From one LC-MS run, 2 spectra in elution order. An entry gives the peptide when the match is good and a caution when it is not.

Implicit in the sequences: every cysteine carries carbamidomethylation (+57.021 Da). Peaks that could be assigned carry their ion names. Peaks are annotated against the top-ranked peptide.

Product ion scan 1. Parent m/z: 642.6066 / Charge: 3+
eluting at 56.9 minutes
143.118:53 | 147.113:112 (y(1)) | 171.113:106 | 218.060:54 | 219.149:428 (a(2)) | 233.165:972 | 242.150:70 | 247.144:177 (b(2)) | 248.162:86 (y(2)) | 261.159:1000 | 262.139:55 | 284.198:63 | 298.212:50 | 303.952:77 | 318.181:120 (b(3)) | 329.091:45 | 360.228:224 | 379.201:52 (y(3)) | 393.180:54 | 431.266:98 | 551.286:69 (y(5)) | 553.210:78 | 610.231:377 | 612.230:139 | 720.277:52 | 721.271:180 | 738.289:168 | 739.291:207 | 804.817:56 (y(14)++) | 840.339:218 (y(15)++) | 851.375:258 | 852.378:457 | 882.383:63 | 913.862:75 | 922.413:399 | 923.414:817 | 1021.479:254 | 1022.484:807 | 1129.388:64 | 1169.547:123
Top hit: VFAENMCGLSEDATMTK + a sodium ion in place of a proton (+21.982 Da) (site open), probability 0.40
Measured neutral mass: 1924.798 Da

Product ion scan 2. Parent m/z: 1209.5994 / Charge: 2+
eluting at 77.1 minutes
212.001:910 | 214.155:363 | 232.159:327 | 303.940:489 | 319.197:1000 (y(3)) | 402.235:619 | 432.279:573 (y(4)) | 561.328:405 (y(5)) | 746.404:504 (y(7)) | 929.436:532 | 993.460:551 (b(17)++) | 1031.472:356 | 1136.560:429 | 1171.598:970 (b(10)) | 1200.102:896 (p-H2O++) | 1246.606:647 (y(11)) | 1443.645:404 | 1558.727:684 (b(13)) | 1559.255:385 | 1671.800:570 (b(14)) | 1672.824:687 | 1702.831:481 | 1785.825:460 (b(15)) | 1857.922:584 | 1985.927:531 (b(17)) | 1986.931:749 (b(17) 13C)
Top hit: IKEVTERAEDEEEINAELTAK via the M+1 peak, probability 0.40
Measured neutral mass: 2417.184 Da (M+1 peak)

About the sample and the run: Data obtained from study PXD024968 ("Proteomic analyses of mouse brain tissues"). Sample: Mus musculus. Proteolysis: trypsin. The spectra come from Q Exactive HF, and fragmentation was by HCD.